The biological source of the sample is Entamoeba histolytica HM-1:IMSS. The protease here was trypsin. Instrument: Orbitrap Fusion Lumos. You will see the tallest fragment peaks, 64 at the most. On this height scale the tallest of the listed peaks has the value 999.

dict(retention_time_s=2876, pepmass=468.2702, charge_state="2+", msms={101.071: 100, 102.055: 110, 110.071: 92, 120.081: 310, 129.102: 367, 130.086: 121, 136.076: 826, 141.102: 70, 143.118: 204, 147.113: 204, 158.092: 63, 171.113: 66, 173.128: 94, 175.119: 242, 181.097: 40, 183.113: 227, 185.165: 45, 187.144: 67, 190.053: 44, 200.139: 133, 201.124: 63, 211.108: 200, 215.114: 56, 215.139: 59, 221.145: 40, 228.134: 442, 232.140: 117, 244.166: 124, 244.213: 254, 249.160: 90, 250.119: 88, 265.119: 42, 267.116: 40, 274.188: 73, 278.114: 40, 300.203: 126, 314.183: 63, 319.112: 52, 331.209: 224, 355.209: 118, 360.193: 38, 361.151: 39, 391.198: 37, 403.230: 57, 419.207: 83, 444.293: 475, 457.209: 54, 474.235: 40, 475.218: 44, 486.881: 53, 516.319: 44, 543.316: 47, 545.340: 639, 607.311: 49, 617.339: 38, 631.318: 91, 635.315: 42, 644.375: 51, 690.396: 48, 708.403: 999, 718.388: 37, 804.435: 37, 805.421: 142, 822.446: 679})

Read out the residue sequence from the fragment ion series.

In neutral form, the 2+ precursor at m/z 468.2702 has a mass of 934.526 Da.

From a start of water plus a proton (19.018), the y ions read from the C-terminal end:
y1 175.119: +156.101 = R
y2 232.140: +57.021 = G
y3 331.209: +99.069 = V
y4 444.293: +113.084 = L/I
y5 545.340: +101.047 = T
y6 708.403: +163.063 = Y
y7 822.446: +114.043 = N
Intact peptide (MH+) less the final y ion: 113.09 = L/I

b ions, from the N-terminus, starting at a proton (1.007):
b2 228.134: +227.127 = possibly A + R, or L/I + N, or Q + V
b3 391.198: +163.064 = Y

The matching peptide is INYTIVGR; 934.524 Da is its calculated mass. These steps cannot tell L from I.

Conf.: 99%
Peaks accounted for: 136.076 = imm Y; 158.092 = y_1-NH3; 175.119 = y_1; 187.144 = internal-TI-CO; 200.139 = a_2; 211.108 = b_2-NH3; 215.114 = y_2-NH3; 215.139 = internal-TI; 228.134 = b_2; 232.140 = y_2; 250.119 = internal-NY-CO; 265.119 = internal-YT; 278.114 = internal-NY; 314.183 = y_3-NH3; 331.209 = y_3; 391.198 = b_3; 444.293 = y_4; 474.235 = b_4-H2O; 475.218 = b_4-NH3; 545.340 = y_5; 690.396 = y_6-H2O; 708.403 = y_6; 804.435 = y_7-H2O; 805.421 = y_7-NH3; 822.446 = y_7